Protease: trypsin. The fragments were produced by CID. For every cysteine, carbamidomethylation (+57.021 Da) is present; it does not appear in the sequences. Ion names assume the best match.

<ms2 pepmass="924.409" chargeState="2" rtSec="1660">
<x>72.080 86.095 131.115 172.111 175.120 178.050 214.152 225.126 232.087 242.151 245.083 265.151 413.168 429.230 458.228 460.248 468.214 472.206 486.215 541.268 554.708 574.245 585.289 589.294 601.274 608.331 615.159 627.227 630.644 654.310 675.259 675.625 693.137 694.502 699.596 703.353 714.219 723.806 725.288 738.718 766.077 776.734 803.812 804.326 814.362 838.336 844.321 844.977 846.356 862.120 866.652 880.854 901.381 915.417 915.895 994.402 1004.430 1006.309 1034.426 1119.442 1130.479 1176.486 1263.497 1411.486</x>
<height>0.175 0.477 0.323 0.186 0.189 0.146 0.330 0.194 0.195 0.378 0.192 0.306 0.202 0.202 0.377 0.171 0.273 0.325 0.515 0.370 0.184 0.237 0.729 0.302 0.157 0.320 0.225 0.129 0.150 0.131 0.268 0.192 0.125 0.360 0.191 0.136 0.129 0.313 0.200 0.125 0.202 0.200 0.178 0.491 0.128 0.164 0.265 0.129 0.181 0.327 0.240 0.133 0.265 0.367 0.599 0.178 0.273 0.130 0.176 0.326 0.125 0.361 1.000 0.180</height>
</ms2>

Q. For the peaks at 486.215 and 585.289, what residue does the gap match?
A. They sit 99.074 apart, and that matches valine (V) (residue mass 99.068).

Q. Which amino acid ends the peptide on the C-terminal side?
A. R = arginine.

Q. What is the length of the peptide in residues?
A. Residues: 17.

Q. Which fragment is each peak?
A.
y1 +R	175.120
y4 +GVE	460.248
y5 +E	589.294
y9	1004.430
y10 +N[Deamidated]	1119.442
y11 +G	1176.486
y12 +S	1263.497
y15 2+ +DEV	803.812
b2 +LQ	242.151
b4 +DE	486.215
b5 +V	585.289
b9	901.381
b2-NH3	225.126
b4-H2O	468.214
b6-H2O	654.310
a2	214.152
parent-NH3 2+	915.895
immonium V	72.080
immonium L/I	86.095

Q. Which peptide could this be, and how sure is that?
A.
1. LQDEVSGN[Deamidated]GEDNEGVER (strong)

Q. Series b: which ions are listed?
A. b2, b4, b5 and b9.